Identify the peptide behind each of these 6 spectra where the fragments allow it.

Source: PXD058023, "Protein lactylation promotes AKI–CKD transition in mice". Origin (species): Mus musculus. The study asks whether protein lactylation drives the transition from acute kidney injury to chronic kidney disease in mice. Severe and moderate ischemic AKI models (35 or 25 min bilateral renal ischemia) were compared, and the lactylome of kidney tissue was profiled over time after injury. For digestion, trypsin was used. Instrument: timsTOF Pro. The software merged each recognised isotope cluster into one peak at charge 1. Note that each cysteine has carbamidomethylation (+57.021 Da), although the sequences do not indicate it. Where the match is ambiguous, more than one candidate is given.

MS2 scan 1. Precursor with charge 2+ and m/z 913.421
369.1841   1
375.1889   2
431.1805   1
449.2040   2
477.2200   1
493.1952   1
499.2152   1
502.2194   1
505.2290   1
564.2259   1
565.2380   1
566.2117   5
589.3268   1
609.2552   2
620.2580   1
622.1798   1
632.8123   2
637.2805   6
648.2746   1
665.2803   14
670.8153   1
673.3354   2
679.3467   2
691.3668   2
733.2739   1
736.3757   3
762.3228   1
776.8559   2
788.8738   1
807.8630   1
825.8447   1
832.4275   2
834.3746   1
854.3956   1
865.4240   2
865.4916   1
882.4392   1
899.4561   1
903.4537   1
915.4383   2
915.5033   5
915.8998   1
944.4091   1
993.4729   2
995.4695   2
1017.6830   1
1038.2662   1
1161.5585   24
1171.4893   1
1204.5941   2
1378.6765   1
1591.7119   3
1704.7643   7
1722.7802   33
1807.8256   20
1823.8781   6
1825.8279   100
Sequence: AYVDDTPAEQM[+15.9949]K[+86.0368]AER
How sure: 90%
Theoretical neutral mass: 1824.8200 Da
Bonds covered: 8 of 14
Order not fixed by the main ion series: A1-Y2, V3-D4, E9-Q10, K12-R15
Fragment matches:
b4	449.2040
b5	564.2259
y4	589.3268
a6	637.2805
b6	665.2803
y5	736.3757
b7	762.3228
b9-H2O	944.4091
y7	993.4729
y9	1161.5585
y13	1591.7119
prec	1825.8279

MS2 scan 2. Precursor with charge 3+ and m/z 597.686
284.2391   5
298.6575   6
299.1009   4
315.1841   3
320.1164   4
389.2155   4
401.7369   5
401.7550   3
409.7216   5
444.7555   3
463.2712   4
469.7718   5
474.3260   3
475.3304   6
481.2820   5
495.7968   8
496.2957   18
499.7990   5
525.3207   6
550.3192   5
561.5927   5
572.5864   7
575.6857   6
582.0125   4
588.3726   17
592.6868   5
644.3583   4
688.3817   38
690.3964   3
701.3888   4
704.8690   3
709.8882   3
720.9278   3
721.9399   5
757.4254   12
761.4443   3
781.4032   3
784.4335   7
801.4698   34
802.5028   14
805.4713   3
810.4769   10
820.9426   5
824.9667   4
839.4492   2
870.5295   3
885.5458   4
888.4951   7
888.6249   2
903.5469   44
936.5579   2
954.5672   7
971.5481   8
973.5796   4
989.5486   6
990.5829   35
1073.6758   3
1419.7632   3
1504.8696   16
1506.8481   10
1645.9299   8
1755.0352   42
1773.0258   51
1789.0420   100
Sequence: KWPLYLSTK[+86.0368]NTILK
How sure: 90%
Theoretical neutral mass: 1790.0342 Da
Bonds covered: 9 of 13
Order not fixed by the main ion series: K1-W2, P3-L4, I12-K14
Fragment matches:
b2	315.1841
y6++	401.7550
b7++	444.7555
y4	474.3260
y8++	495.7968
b4	525.3207
y5	588.3726
b5	688.3817
b11++	709.8882
b12-H2O++	757.4254
b6-NH3	784.4335
b6	801.4698
y6	802.5028
y7-H2O	885.5458
b7	888.4951
y7	903.5469
b8-H2O	971.5481
b8	989.5486
y8	990.5829
y13-NH3	1645.9299

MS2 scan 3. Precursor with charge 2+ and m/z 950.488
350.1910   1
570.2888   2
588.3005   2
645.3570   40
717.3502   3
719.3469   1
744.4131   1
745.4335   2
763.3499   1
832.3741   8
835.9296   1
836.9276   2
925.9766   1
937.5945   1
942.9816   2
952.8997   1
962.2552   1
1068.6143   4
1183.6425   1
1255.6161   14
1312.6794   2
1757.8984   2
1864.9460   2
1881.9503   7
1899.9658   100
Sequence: AASGTK[+72.0211]EDPNLVPSISNK
How sure: 40%
Fragment matches:
b6-H2O	570.2888
b6	588.3005
y6	645.3570
b7	717.3502
y7	744.4131
b8	832.3741
y15++	835.9296
y10	1068.6143
y11	1183.6425
b12	1255.6161
y12	1312.6794
y16	1757.8984
prec	1899.9658

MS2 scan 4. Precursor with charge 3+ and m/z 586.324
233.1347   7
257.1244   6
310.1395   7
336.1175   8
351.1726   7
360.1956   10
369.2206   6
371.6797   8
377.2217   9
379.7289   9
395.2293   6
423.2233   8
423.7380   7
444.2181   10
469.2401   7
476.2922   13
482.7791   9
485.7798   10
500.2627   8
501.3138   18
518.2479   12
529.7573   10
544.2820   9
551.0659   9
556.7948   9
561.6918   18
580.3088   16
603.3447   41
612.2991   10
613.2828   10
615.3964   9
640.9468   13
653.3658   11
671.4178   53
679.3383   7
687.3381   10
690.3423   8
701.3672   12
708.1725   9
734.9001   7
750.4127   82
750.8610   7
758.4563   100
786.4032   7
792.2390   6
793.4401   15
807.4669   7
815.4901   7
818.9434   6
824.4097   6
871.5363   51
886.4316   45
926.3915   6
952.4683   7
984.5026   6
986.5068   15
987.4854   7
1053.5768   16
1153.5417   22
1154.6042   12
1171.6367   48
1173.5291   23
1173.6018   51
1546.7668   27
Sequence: QATK[+86.0368]DAGQISGLNVLR
How sure: 35%
Fragment matches:
int(AGQ)	257.1244
b6++	351.1726
y7++	379.7289
b9++	500.2627
y4	501.3138
prec-H2O+++	580.3088
b5-H2O	612.2991
b5-NH3	613.2828
y6	671.4178
y7	758.4563
y8	871.5363
b8	886.4316

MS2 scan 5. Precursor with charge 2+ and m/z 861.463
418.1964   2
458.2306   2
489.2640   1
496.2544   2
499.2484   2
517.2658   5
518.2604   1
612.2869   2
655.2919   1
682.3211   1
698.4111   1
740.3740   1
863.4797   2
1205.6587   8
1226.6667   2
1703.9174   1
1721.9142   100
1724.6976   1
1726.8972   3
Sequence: SKDSVPK[+86.0368]LVADFMAK
How sure: 35%
Fragment matches:
b4	418.1964
a5	489.2640
y4	496.2544
b5-H2O	499.2484
b5	517.2658
y6	682.3211
y10	1205.6587
b11	1226.6667
prec	1721.9142

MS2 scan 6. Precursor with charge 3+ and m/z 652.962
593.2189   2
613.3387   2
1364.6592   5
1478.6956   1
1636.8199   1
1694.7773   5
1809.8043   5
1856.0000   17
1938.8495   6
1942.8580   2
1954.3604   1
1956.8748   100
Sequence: FDDTNPEKEK[+86.0368]EDFEK
How sure: 20%
Other possibilities: FDDTNPEK[+86.0368]EKEDFEK, probability 20%
Positional isomers that this scan does not fully resolve.
Fragment matches (top candidate):
b5	593.2189
y10	1364.6592
y11	1478.6956
y13	1694.7773
y14	1809.8043
prec	1956.8748